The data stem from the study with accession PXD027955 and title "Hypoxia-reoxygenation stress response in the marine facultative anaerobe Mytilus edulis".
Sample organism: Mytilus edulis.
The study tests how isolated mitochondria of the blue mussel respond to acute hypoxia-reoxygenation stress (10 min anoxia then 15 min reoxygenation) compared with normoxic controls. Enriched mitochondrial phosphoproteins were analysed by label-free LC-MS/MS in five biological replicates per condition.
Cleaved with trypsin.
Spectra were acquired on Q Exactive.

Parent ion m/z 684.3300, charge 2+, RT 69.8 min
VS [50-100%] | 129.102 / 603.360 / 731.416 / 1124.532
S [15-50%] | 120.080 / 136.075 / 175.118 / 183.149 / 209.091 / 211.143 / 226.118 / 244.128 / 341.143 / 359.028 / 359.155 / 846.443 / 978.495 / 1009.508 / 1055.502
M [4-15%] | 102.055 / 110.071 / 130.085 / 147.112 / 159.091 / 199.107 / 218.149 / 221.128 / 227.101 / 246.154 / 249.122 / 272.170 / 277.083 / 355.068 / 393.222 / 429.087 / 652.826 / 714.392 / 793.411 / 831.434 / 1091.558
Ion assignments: y1 +R at 175.12, y2 +A at 246.15, y3 +F at 393.22, y5 +PL at 603.36, y6 +Q at 731.42, y7 +D at 846.44, y8 +Y at 1009.51, y9 +D at 1124.53, b2 +DK at 244.13, b3 +D at 359.16, y6-17 at 714.39, b2-18 at 226.12, b2-17 at 227.10, b3-18 at 341.14, int(PL-28) at 183.15, int(PL) at 211.14, imm. F at 120.08, imm. Y at 136.08
Rank 1: DKDYDQPLFAR
Match probability: 0.99
Lower-ranked matches: n/a
Modifications: none | Theoretical neutral mass: 1366.6517 Da | Precursor mass error: -4.6 ppm | Intensity explained: 60% | Bonds covered: 8 of 10 | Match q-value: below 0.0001 | From protein: TRPA1 (MEDL_34026, A0A8S3SII9) | Residues the ladder does not order: D1-K2, P7-L8